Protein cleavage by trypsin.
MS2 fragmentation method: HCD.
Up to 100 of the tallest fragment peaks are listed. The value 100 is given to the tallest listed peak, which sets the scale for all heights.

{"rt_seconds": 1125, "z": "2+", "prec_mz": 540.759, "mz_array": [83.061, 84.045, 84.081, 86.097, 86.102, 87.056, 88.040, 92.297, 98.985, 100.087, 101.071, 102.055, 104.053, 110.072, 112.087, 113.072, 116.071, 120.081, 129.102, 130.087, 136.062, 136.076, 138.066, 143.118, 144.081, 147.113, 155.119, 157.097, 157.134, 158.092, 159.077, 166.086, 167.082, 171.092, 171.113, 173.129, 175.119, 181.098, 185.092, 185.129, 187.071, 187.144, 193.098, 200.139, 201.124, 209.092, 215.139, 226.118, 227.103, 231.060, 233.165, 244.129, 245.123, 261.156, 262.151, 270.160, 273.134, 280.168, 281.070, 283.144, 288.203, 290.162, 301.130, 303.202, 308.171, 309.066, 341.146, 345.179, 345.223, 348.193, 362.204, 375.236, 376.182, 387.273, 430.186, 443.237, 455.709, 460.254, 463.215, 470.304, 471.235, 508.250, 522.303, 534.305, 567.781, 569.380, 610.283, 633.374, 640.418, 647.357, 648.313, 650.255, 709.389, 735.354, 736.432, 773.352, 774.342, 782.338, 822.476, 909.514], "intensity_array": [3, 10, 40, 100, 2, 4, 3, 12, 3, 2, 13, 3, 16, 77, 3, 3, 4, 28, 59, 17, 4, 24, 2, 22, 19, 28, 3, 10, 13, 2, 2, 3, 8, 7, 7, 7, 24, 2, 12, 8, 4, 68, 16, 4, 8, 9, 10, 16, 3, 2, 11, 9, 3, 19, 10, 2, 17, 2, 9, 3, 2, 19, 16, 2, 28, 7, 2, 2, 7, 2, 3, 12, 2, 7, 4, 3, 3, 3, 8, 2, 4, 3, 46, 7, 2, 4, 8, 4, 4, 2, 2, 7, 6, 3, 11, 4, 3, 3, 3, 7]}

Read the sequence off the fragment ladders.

For precursor m/z 540.759 and charge 2+: neutral mass 1079.503 Da.

Reading the y ions from the C-terminus, with water plus a proton (19.018) as the start:
y1 147.113: +128.095 = K
y2 261.156: +114.043 = N
y3 376.182: +115.026 = D
y4 463.215: +87.033 = S
y5 610.283: +147.068 = F
y6 773.352: +163.069 = Y
Remaining mass between the last y ion and MH+: 307.16 = a gap that this step does not resolve

The b ions, taken from the N-terminus, build up from a proton (1.007):
b2 171.113: +170.106 = possibly A + V, or G + L/I
b3 308.171: +137.058 = H
b4 471.235: +163.064 = Y

Reading, N- to C-terminus: [170.106]HYFSDNK (unresolved stretches are given as masses).

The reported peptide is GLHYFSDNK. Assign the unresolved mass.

170.106 = GL (calculated 170.106)
Calculated mass 1079.504 Da; observed 1079.503 Da.

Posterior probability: 99%
Assigned peaks: L/I immonium 86.097; H immonium 110.072; y1-H2O+ 129.102; K-NH3 immonium 84.081; b3+ 308.171; y1+ 147.113; F immonium 120.081; Y immonium 136.076; a2+ 143.118; y2+ 261.156; b3-H2O+ 290.162; y1-NH3+ 130.087; y2-NH3+ 244.129; y4+ 463.215; y5+ 610.283; b2+ 171.113; y6+ 773.352; N immonium 87.056; b4+ 471.235; y7++ 455.709; a4+ 443.237; D immonium 88.040; y3+ 376.182